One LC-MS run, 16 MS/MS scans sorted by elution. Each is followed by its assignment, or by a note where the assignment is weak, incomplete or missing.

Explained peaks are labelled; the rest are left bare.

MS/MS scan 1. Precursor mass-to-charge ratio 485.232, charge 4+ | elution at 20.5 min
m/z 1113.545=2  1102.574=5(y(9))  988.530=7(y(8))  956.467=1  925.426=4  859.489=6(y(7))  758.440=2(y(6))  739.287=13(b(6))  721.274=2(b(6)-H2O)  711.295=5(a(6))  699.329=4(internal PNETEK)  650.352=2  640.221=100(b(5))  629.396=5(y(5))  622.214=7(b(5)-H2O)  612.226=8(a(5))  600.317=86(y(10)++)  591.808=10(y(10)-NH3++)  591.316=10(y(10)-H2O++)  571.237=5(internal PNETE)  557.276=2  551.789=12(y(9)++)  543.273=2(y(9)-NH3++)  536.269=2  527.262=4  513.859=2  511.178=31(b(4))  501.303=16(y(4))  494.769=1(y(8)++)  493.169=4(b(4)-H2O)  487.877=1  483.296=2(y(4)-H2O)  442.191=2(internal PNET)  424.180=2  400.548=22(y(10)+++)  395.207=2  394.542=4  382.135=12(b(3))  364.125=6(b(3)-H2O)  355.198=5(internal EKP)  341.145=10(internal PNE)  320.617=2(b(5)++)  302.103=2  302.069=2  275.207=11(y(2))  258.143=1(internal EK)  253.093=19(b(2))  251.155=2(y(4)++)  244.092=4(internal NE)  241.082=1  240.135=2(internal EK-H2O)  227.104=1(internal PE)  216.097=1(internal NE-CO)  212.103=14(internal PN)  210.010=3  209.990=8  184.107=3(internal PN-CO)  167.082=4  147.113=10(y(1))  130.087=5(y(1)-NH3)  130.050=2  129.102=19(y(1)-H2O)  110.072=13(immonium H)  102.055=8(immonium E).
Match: HDEEEVPNETEKPEKK - 0.99

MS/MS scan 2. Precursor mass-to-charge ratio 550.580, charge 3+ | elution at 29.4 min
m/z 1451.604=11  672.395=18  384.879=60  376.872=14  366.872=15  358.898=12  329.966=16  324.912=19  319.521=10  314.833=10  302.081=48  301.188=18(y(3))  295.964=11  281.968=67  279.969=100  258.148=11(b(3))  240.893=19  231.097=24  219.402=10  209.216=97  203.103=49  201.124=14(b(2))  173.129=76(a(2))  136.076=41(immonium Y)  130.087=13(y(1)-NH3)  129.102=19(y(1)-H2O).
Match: TVGSETSYEEEHPGK - 0.60

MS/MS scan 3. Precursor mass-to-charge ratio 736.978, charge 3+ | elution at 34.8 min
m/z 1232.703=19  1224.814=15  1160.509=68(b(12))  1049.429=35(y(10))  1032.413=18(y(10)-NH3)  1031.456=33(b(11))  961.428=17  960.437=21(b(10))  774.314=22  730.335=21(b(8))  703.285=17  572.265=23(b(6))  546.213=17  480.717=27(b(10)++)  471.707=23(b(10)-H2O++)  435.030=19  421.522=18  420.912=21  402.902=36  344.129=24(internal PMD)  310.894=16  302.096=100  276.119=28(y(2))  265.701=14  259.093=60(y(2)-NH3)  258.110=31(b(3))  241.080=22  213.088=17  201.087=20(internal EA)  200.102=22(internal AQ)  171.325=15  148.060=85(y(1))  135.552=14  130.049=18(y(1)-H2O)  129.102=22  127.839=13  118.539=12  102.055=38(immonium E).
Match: AGEKGEASTEAEPMDASSNAQE - 0.90

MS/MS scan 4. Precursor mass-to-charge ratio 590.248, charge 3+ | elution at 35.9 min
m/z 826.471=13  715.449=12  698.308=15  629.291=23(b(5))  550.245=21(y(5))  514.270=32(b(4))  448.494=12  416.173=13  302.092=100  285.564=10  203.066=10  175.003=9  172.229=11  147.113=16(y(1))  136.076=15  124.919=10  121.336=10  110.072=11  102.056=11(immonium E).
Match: RDELDC[Carbamidomethyl]SDDINDSSK - 0.90

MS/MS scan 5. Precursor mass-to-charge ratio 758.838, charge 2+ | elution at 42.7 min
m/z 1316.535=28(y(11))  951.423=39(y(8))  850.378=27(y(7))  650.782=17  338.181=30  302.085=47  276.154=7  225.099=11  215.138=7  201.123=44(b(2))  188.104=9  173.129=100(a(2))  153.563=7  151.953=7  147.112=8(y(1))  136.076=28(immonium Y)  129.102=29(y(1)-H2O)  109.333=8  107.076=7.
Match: SLSDYTTTEEQDK - 0.90

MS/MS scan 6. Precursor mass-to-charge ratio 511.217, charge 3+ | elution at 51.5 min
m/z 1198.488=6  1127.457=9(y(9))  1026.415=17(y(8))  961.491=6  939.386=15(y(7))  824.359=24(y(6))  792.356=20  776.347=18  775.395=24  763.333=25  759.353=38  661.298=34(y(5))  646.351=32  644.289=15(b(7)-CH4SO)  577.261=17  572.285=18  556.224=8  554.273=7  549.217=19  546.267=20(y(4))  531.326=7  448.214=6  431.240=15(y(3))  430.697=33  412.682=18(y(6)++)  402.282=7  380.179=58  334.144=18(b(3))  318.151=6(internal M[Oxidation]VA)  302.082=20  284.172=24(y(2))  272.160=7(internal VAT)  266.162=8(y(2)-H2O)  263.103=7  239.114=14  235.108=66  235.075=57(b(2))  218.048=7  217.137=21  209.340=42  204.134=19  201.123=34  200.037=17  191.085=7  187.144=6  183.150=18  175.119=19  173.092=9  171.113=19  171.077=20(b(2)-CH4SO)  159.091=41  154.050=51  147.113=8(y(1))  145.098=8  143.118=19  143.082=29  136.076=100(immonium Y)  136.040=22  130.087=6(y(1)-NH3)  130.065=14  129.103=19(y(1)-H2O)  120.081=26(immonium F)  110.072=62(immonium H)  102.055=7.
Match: SM[Oxidation]VATSDYDDFHK - 0.99

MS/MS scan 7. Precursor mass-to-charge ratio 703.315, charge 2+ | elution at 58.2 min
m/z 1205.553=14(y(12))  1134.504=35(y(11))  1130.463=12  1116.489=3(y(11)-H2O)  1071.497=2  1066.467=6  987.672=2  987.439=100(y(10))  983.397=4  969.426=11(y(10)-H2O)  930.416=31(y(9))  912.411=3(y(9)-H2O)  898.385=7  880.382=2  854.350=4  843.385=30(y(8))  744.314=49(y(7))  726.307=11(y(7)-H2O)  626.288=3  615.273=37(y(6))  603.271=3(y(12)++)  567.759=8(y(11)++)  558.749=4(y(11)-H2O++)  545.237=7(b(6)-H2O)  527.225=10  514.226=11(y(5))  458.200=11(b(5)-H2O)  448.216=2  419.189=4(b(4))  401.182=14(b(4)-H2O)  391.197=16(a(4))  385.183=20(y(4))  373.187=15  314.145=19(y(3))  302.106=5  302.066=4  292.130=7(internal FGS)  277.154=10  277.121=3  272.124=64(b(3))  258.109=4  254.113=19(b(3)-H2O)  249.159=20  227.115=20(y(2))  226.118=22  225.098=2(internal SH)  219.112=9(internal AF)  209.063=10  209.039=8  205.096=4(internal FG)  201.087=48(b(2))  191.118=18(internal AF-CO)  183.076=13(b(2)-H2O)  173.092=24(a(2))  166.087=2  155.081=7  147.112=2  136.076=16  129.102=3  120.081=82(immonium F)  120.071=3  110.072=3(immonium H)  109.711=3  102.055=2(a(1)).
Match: EAAFGSVETEASHA - 0.99

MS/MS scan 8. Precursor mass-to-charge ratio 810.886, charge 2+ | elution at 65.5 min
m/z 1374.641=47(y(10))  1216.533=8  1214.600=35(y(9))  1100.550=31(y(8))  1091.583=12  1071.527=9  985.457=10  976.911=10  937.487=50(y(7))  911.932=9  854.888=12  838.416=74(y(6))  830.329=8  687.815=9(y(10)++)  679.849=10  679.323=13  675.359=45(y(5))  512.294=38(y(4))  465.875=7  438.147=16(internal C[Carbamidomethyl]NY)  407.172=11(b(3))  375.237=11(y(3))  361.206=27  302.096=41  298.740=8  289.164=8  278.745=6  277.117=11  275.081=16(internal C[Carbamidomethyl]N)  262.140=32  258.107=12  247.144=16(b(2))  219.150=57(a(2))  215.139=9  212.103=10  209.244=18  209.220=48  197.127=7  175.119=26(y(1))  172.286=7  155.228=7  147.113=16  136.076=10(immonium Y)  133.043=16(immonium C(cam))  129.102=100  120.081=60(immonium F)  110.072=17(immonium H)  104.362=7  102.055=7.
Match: FVC[Carbamidomethyl]NYVYYHSLR - 0.99

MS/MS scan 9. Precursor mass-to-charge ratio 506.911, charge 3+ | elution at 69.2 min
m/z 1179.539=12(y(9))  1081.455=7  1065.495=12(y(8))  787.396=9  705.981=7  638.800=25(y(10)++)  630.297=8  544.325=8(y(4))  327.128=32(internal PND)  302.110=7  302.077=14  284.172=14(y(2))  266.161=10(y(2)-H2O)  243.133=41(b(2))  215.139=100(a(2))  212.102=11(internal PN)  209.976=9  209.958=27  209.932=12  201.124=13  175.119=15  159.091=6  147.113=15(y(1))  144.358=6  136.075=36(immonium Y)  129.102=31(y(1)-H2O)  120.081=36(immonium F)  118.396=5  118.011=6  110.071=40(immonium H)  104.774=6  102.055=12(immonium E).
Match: IEPNDYQDLFHK - 0.99

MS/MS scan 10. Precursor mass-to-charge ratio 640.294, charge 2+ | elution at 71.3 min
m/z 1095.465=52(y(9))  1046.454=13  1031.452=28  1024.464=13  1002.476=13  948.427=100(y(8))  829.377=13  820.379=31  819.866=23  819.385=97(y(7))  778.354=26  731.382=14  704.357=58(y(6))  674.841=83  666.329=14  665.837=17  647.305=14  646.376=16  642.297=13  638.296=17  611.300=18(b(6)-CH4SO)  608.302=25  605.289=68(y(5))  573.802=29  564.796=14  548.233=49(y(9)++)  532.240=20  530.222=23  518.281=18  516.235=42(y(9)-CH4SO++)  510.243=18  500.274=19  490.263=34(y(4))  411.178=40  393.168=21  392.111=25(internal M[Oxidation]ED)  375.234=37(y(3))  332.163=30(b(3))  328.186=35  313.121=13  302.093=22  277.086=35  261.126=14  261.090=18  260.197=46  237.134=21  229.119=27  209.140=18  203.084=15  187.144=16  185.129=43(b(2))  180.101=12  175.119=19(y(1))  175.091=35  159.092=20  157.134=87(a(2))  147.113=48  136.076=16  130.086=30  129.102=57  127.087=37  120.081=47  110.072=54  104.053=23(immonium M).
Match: ALM[Oxidation]EDVDDSLR - 0.99

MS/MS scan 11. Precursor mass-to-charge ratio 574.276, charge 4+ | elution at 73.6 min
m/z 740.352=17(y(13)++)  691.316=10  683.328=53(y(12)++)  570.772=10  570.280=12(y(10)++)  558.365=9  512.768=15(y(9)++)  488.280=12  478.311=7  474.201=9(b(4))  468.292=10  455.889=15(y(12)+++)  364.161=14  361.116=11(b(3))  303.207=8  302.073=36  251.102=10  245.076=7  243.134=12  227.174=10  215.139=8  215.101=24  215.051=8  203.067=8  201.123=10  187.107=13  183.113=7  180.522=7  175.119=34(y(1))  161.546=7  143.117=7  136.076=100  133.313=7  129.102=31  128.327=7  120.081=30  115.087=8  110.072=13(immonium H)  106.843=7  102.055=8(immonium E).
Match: AC[Carbamidomethyl]ELLEVNPEDAVHVGDDRR - 0.90

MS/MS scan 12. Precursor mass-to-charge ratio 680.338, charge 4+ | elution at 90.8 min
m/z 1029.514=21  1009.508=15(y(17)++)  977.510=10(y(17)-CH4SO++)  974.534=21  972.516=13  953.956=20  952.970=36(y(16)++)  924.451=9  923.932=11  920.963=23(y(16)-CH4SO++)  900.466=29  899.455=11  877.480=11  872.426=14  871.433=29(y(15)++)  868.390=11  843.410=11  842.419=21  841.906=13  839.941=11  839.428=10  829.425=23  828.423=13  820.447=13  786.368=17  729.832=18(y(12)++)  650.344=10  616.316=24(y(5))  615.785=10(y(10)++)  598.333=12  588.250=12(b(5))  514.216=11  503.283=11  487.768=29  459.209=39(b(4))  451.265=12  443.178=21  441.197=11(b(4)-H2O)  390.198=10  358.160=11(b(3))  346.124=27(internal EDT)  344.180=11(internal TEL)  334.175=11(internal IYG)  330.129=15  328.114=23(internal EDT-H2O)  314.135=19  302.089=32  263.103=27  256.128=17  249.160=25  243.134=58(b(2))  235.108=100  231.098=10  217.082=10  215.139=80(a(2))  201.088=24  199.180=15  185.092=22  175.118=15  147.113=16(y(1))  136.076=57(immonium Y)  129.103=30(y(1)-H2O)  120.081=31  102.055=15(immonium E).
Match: LEDTELIYGILIDKDM[Oxidation]SHPQM[Oxidation]PK - 0.99

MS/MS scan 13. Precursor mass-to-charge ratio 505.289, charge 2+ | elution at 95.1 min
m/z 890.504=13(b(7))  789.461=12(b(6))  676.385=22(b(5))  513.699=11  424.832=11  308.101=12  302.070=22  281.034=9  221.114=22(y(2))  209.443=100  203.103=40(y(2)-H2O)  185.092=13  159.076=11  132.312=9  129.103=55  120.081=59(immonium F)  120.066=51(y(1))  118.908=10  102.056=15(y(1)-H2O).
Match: KLWTFLTT - 0.90

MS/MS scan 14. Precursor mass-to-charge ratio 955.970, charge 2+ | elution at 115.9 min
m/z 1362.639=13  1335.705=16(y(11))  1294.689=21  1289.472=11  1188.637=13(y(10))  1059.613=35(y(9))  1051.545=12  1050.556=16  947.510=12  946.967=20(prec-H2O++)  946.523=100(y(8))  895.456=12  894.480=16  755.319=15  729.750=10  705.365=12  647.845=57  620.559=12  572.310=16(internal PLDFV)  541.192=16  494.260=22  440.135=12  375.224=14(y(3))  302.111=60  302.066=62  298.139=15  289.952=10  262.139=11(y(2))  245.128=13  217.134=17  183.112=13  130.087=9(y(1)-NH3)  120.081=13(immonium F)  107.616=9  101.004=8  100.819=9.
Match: QDSSGTFELPLDFVIDK - 0.90

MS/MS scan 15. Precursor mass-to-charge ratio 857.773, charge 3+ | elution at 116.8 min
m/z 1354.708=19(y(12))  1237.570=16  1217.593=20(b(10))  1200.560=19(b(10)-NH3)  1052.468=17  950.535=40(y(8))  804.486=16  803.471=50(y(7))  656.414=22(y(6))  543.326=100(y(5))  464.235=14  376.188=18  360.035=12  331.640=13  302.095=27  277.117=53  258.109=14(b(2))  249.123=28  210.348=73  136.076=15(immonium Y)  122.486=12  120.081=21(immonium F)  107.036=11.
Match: QELFFSHQLSPGSYFFLPLGTR - 0.90

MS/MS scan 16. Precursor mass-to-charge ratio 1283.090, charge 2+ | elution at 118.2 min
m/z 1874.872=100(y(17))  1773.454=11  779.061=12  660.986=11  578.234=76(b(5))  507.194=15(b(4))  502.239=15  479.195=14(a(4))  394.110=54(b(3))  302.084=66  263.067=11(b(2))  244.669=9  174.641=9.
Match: M[Oxidation]DMIAIPDFAAGAMENYGLVTYR - 0.50; alternatively MDM[Oxidation]IAIPDFAAGAMENYGLVTYR - 0.10
Too few site-determining ions to place the modification firmly.

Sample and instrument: Sample from Arabidopsis thaliana. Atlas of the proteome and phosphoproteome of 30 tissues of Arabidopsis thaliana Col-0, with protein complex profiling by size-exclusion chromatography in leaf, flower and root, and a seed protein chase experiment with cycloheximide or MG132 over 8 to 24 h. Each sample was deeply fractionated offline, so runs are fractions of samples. Recorded for this sample: strain: Columbia-0; genotype: wild type. The protease used was trypsin. Instrument: Q Exactive HF, HCD.